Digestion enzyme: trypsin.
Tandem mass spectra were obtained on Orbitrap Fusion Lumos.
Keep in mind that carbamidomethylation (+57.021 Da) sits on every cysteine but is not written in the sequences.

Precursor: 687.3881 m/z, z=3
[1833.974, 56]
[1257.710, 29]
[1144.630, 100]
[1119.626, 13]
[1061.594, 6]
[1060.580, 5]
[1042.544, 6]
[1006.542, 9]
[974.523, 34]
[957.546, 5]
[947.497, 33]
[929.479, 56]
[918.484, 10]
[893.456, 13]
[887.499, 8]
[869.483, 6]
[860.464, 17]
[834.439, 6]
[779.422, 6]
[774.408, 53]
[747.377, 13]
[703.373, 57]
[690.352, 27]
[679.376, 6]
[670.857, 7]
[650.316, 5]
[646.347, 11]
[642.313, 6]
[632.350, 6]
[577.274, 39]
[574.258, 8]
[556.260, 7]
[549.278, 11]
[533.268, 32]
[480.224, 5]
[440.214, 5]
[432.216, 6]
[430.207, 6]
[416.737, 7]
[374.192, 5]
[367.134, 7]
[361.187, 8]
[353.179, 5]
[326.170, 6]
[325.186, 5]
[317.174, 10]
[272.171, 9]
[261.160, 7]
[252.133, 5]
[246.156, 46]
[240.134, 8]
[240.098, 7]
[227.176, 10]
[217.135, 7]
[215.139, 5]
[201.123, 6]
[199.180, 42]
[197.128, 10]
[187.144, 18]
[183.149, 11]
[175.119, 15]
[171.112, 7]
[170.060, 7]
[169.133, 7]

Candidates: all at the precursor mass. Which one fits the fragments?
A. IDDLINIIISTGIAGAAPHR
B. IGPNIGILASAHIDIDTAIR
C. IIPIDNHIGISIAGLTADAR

Selected: C, IIPIDNHIGISIAGLTADAR.

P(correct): 99%
Peaks accounted for: 171.11 (internal IG), 175.12 (y1), 187.14 (internal LT-CO), 197.13 (internal LT-H2O), 199.18 (a2), 201.12 (internal IS), 215.14 (internal LT), 227.18 (b2), 246.16 (y2), 326.17 (internal PID), 361.19 (y3), 367.13 (internal DNH), 432.22 (y4), 440.21 (internal PIDN), 533.27 (y5), 577.27 (internal PIDNH), 646.35 (y6), 690.35 (internal PIDNHI), 703.37 (y7), 774.41 (y8), 860.46 (y17-NH3++), 869.48 (y9-H2O), 887.50 (y9), 974.52 (y10), 1144.63 (y12), 1257.71 (y13), 1833.97 (y18)